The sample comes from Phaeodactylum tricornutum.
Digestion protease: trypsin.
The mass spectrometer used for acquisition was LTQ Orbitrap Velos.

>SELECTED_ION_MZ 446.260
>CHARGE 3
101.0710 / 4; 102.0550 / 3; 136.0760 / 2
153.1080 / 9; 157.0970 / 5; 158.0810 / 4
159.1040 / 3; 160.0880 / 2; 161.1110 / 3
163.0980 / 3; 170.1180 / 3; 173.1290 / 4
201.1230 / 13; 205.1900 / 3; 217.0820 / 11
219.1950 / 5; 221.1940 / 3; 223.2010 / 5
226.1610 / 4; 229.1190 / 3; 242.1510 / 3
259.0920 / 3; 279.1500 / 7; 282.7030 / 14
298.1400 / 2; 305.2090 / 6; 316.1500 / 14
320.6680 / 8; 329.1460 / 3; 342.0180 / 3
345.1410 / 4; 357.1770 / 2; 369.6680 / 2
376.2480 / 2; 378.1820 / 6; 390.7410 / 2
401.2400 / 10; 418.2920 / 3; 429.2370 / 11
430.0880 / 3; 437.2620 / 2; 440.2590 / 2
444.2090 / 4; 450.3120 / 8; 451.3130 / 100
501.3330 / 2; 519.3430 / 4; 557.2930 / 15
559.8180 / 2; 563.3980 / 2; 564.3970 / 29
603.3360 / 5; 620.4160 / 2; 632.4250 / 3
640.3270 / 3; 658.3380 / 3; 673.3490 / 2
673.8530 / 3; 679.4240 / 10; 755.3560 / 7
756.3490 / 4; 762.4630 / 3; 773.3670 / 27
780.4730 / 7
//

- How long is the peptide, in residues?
  9 residues.

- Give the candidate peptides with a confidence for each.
  LSDIQTDLK[iTRAQ8plex]
Match confidence: 99%

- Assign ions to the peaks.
  451.3130	y1
226.1610	y1++
564.3970	y2
282.7030	y2++
679.4240	y3
780.4730	y4
390.7410	y4++
201.1230	b2
316.1500	b3
429.2370	b4
557.2930	b5
658.3380	b6
773.3670	b7
762.4630	y4-H2O
559.8180	y7-H2O++
603.3360	y8-H2O++
298.1400	b3-H2O
640.3270	b6-H2O
755.3560	b7-H2O
756.3490	b7-NH3
173.1290	a2
401.2400	a4
440.2590	prec-H2O+++
217.0820	internal TD
229.1190	internal DI
242.1510	internal IQ
345.1410	internal QTD
357.1770	internal DIQ
444.2090	internal SDIQ
101.0710	immonium Q
305.2090	cleaved tag